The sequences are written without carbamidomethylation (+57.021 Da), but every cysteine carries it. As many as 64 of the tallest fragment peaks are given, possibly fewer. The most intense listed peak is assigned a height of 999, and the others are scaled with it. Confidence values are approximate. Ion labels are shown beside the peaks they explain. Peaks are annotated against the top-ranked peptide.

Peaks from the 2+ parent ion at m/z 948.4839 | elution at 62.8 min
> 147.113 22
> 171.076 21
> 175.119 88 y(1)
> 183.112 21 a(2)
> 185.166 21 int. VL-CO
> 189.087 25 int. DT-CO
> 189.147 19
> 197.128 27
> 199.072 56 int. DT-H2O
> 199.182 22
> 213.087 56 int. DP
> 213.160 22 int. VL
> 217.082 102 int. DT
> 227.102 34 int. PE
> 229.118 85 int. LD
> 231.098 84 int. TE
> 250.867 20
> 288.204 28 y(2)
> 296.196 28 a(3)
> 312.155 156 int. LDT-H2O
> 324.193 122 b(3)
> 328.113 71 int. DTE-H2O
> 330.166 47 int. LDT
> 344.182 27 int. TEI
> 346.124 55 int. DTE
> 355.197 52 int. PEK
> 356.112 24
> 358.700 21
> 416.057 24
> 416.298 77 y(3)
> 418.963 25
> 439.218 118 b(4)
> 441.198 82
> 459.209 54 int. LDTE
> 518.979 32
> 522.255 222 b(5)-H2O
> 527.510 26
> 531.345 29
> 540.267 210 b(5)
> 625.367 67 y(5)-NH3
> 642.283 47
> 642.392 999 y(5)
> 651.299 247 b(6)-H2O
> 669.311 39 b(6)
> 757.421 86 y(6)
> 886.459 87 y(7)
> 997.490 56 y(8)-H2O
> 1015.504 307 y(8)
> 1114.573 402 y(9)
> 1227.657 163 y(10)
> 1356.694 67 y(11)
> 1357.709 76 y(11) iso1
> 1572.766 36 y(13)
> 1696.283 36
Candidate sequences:
1. [Gln->pyro-Glu]-QVLDTEIVEEDPEKLR (0.99)
Modified residues: cyclisation to pyroglutamate on the N-terminus; Elemental formula: C82H134N20O31; Theoretical neutral mass: 1894.9524 Da; Precursor mass error: +0.5 ppm; Explained intensity: 90%; Bond coverage: 12 of 15; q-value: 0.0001; Protein match: PCI domain-containing protein (MMYC01_210417, A0A175VPX2); Taxon: Madurella mycetomatis; Observed mass: 1894.953 Da

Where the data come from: Sample: Madurella mycetomatis. Madurella mycetomatis grain formation was studied in a Galleria mellonella larval infection model by transcriptomics. The sample: strain: MM55; material: mycelia; treatment: iron limitation; time: 7 days; medium: iron-deplete yeast nitrogen base with glucose and glutamine, pH 6.5; extract: SDS lysate, FASP tryptic digest. Peptides were produced with trypsin as the protease. MS/MS on Q Exactive, fragmentation by HCD.